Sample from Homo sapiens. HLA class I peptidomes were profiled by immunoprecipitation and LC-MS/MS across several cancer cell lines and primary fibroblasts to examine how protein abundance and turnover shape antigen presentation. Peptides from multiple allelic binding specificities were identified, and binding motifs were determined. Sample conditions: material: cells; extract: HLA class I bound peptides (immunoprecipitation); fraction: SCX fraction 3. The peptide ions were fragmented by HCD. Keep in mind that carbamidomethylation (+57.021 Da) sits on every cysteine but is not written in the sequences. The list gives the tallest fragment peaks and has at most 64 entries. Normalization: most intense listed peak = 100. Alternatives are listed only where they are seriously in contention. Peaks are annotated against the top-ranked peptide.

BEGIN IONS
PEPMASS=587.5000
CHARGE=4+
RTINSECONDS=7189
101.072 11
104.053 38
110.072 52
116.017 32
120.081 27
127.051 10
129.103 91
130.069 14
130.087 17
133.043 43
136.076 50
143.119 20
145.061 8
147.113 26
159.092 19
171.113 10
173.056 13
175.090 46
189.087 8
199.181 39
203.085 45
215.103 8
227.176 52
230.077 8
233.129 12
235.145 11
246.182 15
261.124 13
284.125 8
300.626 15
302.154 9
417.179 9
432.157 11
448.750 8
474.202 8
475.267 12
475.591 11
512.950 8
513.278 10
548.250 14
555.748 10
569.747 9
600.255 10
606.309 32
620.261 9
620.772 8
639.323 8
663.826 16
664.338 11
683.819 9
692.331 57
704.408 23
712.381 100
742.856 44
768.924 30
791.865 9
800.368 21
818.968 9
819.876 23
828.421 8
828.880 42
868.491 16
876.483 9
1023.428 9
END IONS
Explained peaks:
147.113	y1
246.182	y2
448.750	y7++
606.309	y9++
663.826	y10++
692.331	y11++
742.856	y12++
800.368	y13++
828.880	y14++
1023.428	y18++
203.085	b2
302.154	b3
417.179	b4
474.202	b5
129.103	y1-H2O
130.087	y1-NH3
683.819	y11-NH3++
819.876	y14-H2O++
175.090	a2
230.077	int DGG
104.053	imm. M
110.072	imm. H
133.043	imm. C(cam)
159.092	imm. W
Candidate peptides:
1) MAVDGGCGDTGDWEGRWNHVK 0.90
Molecular formula: C98H143N31O33S2
Calculated mass: 2345.9906 Da
Protein: NEDD8-activating enzyme E1 catalytic subunit (UBA3, Q8TBC4)
Residues: 22-42
Measured neutral mass: 2345.971 Da
Order taken from the database: M1-A2, G6-C7, W13-E14, G15-H19